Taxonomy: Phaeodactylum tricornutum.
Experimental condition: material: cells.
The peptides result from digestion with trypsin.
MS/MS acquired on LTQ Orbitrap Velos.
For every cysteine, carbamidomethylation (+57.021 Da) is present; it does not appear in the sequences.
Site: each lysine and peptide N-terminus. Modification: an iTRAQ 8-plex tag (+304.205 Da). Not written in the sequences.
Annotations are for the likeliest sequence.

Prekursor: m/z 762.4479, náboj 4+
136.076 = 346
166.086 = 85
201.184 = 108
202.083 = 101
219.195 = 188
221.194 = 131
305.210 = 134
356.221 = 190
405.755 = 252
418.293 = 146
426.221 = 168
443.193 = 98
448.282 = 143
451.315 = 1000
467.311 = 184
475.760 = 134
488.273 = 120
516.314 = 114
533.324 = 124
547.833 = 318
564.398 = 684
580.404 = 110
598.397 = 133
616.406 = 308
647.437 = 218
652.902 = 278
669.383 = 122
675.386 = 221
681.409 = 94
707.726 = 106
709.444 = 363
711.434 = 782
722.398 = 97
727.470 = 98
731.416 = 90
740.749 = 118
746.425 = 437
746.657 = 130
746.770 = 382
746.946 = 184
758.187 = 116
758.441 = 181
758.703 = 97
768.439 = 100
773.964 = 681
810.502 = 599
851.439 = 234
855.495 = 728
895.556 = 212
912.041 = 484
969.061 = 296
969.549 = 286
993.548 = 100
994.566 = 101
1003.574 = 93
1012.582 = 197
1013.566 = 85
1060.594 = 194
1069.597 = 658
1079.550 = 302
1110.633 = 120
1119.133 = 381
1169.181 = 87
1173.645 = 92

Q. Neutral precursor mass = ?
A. From (m/z − 1.00728) × 4 we get 3045.762 Da.

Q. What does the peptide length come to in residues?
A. 18 residues in total.

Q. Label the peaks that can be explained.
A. [(451.315, "y1 +K"), (564.398, "y2 +L"), (711.434, "y3 +M[Oxidation]"), (356.221, "y3 2+"), (810.502, "y4 +V"), (405.755, "y4 2+"), (1110.633, "y7 +SNV"), (669.383, "y9 2+ +LN"), (418.293, "b1 +L"), (533.324, "b2 +D"), (547.833, "b4 2+ +KE"), (652.902, "b6 2+ +PI"), (709.444, "b7 2+ +I"), (773.964, "b8 2+ +E"), (855.495, "b9 2+ +Y"), (912.041, "b10 2+ +L"), (969.061, "b11 2+ +N"), (1012.582, "b12 2+ +S"), (1069.597, "b13 2+ +N"), (1119.133, "b14 2+ +V"), (647.437, "y3-CH4SO"), (1003.574, "b12-H2O 2+"), (1060.594, "b13-H2O 2+"), (758.187, "precursor-NH3 4+"), (202.083, "internal-NS"), (136.076, "imm Y"), (305.210, "intact tag"), (758.441, "precursor-NH3 4+ isotope")]

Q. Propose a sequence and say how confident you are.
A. LDKEPIIEYLNSNVVM[Oxidation]LK, firm, 99%

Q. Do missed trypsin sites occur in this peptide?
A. Missed sites: 1, after K3.

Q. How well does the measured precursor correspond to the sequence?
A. m/z (calc) = 762.4461; error = +2.4 ppm.

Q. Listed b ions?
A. b1, b2, b4, b6, b7, b8, b9, b10, b11, b12, b13 and b14.

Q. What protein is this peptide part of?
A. Aconitate hydratase B (PHATRDRAFT_26290, B7FUR4), residues 724 to 741.